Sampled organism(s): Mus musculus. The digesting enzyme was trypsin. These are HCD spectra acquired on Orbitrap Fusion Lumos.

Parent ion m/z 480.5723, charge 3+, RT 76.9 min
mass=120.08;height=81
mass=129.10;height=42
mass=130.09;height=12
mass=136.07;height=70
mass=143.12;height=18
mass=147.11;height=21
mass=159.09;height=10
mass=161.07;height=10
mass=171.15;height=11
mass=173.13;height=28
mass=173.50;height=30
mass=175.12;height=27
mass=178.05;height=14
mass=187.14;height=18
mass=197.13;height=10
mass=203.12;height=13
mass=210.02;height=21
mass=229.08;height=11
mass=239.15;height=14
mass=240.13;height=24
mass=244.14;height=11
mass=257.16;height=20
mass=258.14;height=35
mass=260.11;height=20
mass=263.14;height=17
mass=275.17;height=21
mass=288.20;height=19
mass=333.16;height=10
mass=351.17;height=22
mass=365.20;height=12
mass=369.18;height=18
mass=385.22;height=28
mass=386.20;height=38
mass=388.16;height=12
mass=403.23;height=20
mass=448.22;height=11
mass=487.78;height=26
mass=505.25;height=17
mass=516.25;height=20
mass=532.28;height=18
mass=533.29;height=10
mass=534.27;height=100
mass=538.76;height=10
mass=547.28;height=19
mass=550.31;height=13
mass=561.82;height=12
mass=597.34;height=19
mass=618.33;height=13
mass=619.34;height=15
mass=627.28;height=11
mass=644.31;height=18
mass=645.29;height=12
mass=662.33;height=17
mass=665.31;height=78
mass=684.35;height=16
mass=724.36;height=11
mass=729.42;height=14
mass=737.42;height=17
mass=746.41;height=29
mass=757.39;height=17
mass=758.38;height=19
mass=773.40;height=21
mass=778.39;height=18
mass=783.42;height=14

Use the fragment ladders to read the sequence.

At charge 3+, a precursor m/z of 480.5723 gives a neutral mass of 1438.695 Da.

For the y series, read from the C-terminus and start from water plus a proton (19.018):
y1 147.11: +128.09 = K
y2 275.17: +128.06 = Q
y3 403.23: +128.06 = Q
y4 534.27: +131.04 = M
y5 665.31: +131.04 = M
y6 778.39: +113.08 = L/I
What remains between the final y ion and the whole peptide (MH+)? 661.31 = an open gap

The b ions, taken from the N-terminus, build up from a proton (1.007):
b2 257.16: +256.15 = possibly K + Q (order not shown)
b3 386.20: +129.04 = E

From b 386.20, y 778.39 and the neutral mass: 276.12 = possibly E + F (order not shown)

These singly charged ions give only part of the sequence: [256.15]E[276.12]LMMQQK. Read L as L or I.

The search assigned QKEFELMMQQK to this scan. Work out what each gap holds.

Gap 256.15 -> QK (256.154)
Gap 276.12 -> FE (276.111)
The whole peptide comes to 1438.695 Da, against 1438.695 measured.

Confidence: very high
Fragment annotation:
534.27,y4+
120.08,b2-H2O++
665.31,y5+
129.10,y1-H2O+
386.20,b3+
258.14,y2-NH3+
385.22,y3-H2O+
240.13,b2-NH3+
147.11,y1+
275.17,y2+
516.25,b4-NH3+
260.11,internal MQ
257.16,b2+
403.23,y3+
758.38,b6-NH3+
778.39,y6+
369.18,b3-NH3+
644.31,b5-H2O+
757.39,b6-H2O+
239.15,b2-H2O+
130.09,y1-NH3+
645.29,b5-NH3+
333.16,y5++